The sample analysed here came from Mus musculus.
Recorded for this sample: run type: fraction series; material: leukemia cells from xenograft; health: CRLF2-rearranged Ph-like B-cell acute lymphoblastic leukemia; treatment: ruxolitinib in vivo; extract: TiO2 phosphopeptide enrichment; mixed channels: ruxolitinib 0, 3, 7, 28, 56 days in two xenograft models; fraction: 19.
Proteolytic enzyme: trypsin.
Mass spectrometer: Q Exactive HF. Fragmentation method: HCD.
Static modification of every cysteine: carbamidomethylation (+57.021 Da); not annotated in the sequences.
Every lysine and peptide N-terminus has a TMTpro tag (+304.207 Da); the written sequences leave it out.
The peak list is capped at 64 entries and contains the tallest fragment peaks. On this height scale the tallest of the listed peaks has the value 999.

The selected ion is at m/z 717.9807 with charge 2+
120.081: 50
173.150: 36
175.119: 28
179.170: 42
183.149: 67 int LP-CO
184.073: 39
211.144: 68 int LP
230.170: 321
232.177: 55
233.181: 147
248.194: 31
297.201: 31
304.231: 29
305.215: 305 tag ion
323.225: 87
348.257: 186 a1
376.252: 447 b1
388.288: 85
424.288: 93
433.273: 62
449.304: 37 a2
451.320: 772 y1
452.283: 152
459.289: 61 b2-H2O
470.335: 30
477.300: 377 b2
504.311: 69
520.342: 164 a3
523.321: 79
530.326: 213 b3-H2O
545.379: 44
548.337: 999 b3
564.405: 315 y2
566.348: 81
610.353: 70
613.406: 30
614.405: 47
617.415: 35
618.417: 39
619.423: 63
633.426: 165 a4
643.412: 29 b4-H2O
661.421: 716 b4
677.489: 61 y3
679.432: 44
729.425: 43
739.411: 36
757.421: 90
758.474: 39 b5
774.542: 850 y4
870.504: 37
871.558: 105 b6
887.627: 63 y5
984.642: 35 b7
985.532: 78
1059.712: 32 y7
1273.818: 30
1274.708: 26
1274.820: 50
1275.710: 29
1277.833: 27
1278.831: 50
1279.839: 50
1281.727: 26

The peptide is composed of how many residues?
Length: 8 residues.

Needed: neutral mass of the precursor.
The calculation (m/z − 1.00728) × 2 returns 1433.947 Da.

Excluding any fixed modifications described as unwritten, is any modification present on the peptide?
None.

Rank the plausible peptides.
ATALPLLK, 99%